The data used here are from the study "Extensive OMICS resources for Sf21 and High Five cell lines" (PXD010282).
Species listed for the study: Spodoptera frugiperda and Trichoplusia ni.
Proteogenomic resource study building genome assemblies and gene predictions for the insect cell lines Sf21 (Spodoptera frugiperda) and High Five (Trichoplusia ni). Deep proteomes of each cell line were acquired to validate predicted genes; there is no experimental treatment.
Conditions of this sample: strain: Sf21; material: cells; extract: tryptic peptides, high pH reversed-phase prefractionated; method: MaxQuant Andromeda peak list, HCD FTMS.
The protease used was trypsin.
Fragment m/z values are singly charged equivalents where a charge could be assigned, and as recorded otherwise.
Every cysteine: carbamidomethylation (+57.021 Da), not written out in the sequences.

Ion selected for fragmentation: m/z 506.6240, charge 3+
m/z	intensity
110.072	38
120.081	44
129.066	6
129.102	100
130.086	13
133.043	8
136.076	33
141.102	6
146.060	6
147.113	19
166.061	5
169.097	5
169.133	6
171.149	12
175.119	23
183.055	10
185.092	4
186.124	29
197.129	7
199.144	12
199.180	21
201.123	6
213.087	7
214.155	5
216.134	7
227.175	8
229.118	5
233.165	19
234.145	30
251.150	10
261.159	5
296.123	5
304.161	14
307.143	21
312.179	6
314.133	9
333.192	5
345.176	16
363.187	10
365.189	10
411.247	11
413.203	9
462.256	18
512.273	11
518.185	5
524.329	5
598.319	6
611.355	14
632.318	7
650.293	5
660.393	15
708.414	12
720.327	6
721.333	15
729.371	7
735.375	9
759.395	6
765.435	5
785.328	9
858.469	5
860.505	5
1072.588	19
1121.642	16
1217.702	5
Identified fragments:
mz,ion
147.11,y1
234.15,y2
363.19,y3
462.26,y4
660.39,y6
860.51,y8
1072.59,y10
261.16,b2
858.47,b8
129.10,y1-H2O
130.09,y1-NH3
216.13,y2-H2O
345.18,y3-H2O
233.17,a2
296.12,internal PDT-H2O
314.13,internal PDT
333.19,internal FGK
413.20,internal PDTV
512.27,internal PDTVV
120.08,imm F
Leading candidate: IFGKPDTVVVVESK - almost certain
Mods: none
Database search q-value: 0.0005
Neutral mass: 1516.850 Da
Order not shown by the fragments: I1-F2, G3-K4, P5-D6, T7-V8